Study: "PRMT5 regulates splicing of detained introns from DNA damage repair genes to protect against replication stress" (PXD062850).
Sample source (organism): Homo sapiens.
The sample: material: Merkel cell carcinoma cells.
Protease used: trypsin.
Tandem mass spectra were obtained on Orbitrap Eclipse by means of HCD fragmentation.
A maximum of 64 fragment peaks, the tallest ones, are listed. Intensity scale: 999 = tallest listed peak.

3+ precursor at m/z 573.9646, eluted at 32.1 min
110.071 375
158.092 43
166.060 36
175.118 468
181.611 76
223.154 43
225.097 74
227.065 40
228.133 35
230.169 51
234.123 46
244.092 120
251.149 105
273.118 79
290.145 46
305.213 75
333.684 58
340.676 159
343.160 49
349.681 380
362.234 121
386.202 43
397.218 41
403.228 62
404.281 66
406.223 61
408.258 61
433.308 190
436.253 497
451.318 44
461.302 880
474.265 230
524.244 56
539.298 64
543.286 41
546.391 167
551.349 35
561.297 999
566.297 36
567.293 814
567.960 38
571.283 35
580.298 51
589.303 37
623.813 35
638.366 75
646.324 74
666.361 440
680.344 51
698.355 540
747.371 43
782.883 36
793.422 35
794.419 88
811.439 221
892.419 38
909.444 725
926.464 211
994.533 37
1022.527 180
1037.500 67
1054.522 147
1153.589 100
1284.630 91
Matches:
1) (+304.21)-MMVQDLHSALDR - 99%
Theoretical neutral mass: 1718.8769 Da | Precursor mass error: -2.8 ppm | Matched intensity: 79% | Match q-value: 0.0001 | Protein: Phosphatidylinositol 4-kinase alpha (PI4KA, P42356) | Location: 1172-1183 | Species: Homo sapiens | Observed mass: 1718.872 Da
Fragment matches:
110.071 375 imm(H)
158.092 43 y1-NH3
166.060 36 ?
175.118 468 y1
181.611 76 ?
223.154 43 int(LH-CO)
225.097 74 int(HS)
227.065 40 ?
228.133 35 int(VQ)
230.169 51 ?
234.123 46 ?
244.092 120 int(QD)
251.149 105 int(LH)
273.118 79 y2-NH3
290.145 46 y2
305.213 75 tag ion
333.684 58 ?
340.676 159 y6-H2O++
343.160 49 int(VQD)
349.681 380 y6++
362.234 121 ?
386.202 43 y3-NH3
397.218 41 y7-H2O++
403.228 62 y3
404.281 66 ?
406.223 61 y7++
408.258 61 a1
433.308 190 ?
436.253 497 b1
451.318 44 ?
461.302 880 ?
474.265 230 y4
524.244 56 ?
539.298 64 a2
543.286 41 y5-H2O
546.391 167 ?
551.349 35 ?
561.297 999 y5
566.297 36 ?
567.293 814 b2
567.960 38 p-H2O+++
571.283 35 ?
580.298 51 b7++
589.303 37 ?
623.813 35 b8++
638.366 75 a3
646.324 74 ?
666.361 440 b3
680.344 51 y6-H2O
698.355 540 y6
747.371 43 ?
782.883 36 ?
793.422 35 y7-H2O
794.419 88 b4
811.439 221 y7
892.419 38 b5-NH3
909.444 725 b5
926.464 211 y8
994.533 37 a6
1022.527 180 b6
1037.500 67 y9-NH3
1054.522 147 y9
1153.589 100 y10
1284.630 91 y11